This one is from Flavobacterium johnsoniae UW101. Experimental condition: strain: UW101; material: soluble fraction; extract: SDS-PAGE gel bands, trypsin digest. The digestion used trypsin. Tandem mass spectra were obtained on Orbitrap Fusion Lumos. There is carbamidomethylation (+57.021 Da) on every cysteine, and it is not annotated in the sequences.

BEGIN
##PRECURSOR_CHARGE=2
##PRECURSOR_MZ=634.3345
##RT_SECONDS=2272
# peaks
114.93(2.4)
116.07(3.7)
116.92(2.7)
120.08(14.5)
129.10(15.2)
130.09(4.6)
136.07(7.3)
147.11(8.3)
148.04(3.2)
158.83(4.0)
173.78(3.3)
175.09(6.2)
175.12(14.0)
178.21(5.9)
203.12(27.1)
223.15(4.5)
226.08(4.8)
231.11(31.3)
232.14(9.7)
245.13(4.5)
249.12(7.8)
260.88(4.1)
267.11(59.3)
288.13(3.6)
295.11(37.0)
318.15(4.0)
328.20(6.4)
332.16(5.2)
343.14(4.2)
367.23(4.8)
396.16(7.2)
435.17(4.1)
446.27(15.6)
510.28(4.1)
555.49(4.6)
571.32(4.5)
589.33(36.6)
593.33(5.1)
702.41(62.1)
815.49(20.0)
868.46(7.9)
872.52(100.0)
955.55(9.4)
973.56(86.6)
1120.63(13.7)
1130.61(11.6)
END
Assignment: M[+15.9949]FTGIIE[+14.0157]TLGR
Reliability: probable
Modified residues: oxidation on M1 and methylation on E7
Formula: C56H94N14O17S
Bonds covered: 9 of 10
Source protein: Riboflavin synthase (Fjoh_0650, A5FM93)
Residues: 1-11
Residues the ladder does not order: T8-L9
Ion assignments: 120.08 = F immonium; 175.12 = y1; 231.11 = b2-64; 232.14 = y2; 249.12 = internal FT; 267.11 = a2; 295.11 = b2; 328.20 = y3-17; 332.16 = b3-64; 396.16 = b3; 435.17 = b4-18; 446.27 = y4; 571.32 = y5-18; 589.33 = y5; 702.41 = y6; 815.49 = y7; 872.52 = y8; 955.55 = y9-18; 973.56 = y9; 1120.63 = y10